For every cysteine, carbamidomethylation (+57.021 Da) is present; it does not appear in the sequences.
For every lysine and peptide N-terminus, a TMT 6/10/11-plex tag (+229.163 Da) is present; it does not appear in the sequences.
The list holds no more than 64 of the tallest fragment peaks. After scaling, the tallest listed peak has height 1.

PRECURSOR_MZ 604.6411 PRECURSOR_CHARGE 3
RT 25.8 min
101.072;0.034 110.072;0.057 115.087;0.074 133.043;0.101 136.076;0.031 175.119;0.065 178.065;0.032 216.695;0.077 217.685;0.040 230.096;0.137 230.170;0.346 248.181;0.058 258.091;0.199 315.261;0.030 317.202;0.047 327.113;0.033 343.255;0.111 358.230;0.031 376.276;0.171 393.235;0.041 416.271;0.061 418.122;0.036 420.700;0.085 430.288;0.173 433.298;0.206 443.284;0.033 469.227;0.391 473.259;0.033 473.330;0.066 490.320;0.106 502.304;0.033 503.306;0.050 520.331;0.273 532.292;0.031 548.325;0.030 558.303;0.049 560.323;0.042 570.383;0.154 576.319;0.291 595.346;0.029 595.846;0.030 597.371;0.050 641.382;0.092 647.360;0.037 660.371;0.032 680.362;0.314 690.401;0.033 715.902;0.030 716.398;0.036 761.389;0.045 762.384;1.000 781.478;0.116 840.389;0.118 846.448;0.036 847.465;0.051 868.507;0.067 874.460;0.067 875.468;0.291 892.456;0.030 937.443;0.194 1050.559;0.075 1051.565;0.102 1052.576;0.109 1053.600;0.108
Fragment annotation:
  376.276 y1
  433.298 y2
  520.331 y3
  680.362 y4
  840.389 y5
  420.700 y5(2+)
  937.443 y6
  469.227 y6(2+)
  317.202 b1
  416.271 b2
  503.306 b3
  560.323 b4
  647.360 b5
  762.384 b6
  875.468 b7
  230.096 PC-28 internal
  258.091 PC internal
  418.122 PCC internal
  133.043 imm. C(cam)
  230.170 tag ion
Top hit: SVSGSDIPCCSGK
Est. probability: 99%
Could also be: none in contention
Modifications: only the fixed ones
Formula: C68[13C]8H128N18[15N]2O26S2
Precursor error: +3.1 ppm
Cleavages seen: 12 of 12
From protein: 5'-nucleotidase domain-containing protein 1 (Nt5dc1, A0A9K3Y748)
Location: 117-129
Residues whose order the peaks leave open: none

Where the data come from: Biological source: Rattus norvegicus. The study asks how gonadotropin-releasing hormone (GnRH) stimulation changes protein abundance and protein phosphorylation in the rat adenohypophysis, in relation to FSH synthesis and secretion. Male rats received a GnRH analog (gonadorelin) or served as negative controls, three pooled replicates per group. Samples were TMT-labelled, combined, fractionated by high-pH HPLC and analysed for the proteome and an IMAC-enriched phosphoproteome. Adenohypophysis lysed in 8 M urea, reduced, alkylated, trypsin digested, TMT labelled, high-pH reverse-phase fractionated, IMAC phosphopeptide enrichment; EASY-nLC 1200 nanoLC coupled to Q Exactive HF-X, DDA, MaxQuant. Sample conditions: material: adenohypophysis; multiplexed conditions: negative control and GnRH (gonadorelin) treated. The protease here was trypsin. Fragmentation used: HCD.